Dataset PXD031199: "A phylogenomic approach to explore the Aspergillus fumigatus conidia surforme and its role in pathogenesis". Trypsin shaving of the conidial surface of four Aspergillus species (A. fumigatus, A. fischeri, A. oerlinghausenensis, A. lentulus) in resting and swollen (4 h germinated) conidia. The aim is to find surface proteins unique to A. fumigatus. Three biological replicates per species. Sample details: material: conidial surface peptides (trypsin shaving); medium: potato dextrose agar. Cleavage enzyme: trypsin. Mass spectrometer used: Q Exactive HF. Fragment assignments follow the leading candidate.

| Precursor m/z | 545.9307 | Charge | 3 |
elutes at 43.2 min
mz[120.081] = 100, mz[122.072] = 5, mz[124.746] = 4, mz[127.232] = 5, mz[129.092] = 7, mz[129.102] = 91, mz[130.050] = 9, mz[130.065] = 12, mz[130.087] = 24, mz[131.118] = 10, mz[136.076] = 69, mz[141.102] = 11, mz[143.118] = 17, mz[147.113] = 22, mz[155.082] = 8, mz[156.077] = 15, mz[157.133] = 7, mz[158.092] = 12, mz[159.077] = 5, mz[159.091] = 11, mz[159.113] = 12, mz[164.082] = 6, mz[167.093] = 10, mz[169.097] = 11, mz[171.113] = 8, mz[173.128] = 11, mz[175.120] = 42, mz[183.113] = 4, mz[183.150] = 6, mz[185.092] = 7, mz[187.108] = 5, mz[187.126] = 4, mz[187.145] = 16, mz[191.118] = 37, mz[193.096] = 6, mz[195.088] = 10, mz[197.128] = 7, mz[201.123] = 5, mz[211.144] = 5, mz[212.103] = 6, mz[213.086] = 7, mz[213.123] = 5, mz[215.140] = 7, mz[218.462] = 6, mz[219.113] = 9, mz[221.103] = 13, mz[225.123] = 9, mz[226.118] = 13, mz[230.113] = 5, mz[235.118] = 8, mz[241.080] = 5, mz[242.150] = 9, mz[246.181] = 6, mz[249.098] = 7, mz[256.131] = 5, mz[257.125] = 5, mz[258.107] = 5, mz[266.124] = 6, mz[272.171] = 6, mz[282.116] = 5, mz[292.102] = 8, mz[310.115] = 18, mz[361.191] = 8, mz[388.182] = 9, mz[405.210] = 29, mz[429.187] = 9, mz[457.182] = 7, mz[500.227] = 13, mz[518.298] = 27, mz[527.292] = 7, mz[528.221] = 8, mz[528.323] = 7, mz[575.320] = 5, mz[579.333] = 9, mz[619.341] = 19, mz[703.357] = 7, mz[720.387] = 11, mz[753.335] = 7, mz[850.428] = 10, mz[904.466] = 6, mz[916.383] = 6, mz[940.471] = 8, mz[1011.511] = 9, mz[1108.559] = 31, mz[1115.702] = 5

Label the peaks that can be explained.
imm F: 120.081
imm Y: 136.076
int(PA-CO): 141.102
y1-NH3: 158.092
int(GH-CO): 167.093
int(PA): 169.097
y1: 175.120
int(TI-CO): 187.145
a2: 191.118
int(GH): 195.088
int(TI-H2O): 197.128
int(TI): 215.140
b2: 219.113
int(PAG): 226.118
int(HP): 235.118
int(DGH): 310.115
y3-NH3: 388.182
y3: 405.210
int(FDGH): 457.182
b10-H2O 2+: 500.227
y4: 518.298
b5: 528.221
y5: 619.341
y6-NH3: 703.357
y6: 720.387
b8: 753.335
b9: 916.383
y8: 940.471
y9: 1011.511
y10: 1108.559

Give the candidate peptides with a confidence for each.
AFDGHPAGYTTITER
How sure: almost certain

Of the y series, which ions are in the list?
y1, y3, y4, y5, y6, y8, y9 and y10.

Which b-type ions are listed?
b2, b5, b8 and b9.

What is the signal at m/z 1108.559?
m/z: 1108.559 | Ion: y10 | Description: the last 10 residues (PAGYTTITER), charge 1+